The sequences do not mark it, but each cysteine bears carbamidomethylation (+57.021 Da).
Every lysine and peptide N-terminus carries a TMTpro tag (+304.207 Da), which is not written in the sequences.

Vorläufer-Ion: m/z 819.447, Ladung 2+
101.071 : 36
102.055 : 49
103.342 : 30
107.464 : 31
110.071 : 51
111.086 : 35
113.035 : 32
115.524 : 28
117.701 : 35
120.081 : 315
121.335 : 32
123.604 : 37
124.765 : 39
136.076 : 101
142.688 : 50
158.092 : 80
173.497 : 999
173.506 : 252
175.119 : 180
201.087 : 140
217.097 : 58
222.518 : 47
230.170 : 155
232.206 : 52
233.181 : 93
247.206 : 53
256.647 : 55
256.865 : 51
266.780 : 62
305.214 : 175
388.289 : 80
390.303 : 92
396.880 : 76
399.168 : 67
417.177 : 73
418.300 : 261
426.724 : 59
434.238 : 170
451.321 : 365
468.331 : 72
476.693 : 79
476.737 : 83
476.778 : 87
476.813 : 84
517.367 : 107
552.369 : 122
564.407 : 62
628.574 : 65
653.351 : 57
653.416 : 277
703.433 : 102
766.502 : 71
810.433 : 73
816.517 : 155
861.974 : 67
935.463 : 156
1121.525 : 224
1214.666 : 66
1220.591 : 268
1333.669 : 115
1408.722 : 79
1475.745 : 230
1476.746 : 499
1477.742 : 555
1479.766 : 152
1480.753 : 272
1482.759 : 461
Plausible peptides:
- LVGEIMQETGTR, probability 99%
Theoretical neutral mass: 1636.8779 Da
Bond coverage: 6 of 11
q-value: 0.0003
Order not shown by the fragments: G3-E4, M6-E8, T9-T11
Matched peaks: 175.119 y1+ | 434.238 y4+ | 935.463 y8+ | 1121.525 y10+ | 1220.591 y11+ | 418.300 b1+ | 517.367 b2+ | 703.433 b4+ | 816.517 b5+ | 158.092 y1-NH3+ | 390.303 a1+ | 810.433 precursor-H2O++ | 101.071 imm Q | 102.055 imm E | 305.214 whole tag

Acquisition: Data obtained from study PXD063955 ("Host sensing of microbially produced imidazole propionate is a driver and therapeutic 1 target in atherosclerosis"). The sample material stems from Mus musculus. Peptides were produced with trypsin as the protease. Instrument: Orbitrap Fusion (fragmentation by HCD).